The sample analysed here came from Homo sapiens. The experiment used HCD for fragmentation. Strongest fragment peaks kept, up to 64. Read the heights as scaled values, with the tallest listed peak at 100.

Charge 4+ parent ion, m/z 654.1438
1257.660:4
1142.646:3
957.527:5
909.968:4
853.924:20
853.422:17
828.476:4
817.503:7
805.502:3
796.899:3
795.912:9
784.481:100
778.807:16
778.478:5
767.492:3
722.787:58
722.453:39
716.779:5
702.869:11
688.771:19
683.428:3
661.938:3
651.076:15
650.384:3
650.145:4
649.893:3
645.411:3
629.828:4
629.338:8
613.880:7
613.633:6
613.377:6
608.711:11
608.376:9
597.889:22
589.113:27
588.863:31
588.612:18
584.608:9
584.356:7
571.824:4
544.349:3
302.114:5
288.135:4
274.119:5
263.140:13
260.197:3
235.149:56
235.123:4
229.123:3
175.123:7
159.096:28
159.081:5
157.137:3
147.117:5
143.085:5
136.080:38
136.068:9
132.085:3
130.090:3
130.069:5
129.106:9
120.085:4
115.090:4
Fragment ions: b2 263.140 | y19 4+ 588.612 | y19 4+ isotope 588.863 | y19 4+ 2nd isotope 589.113 | y10 2+ 597.889 | y15 3+ 608.376 | y15 3+ isotope 608.711 | y20 4+ 613.377 | y20 4+ isotope 613.633 | y20 4+ 2nd isotope 613.880 | parent-NH3 4+ 649.893 | parent-NH3 4+ isotope 650.145 | y16 3+ 651.076 | y11 2+ 661.938 | y17 3+ 688.771 | y18 3+ 722.453 | y18 3+ isotope 722.787 | y6-NH3 767.492 | y19 3+ 784.481 | y13 2+ 805.502 | y20 3+ 817.503
Possible sequences:
- YVWTLKGRTWKPTLVILRINR, probability 0.90
PTMs: none
Chemical formula: C124H201N35O27
Calculated mass: 2612.5431 Da
Mass error: +1.1 ppm
Measured neutral mass: 2612.546 Da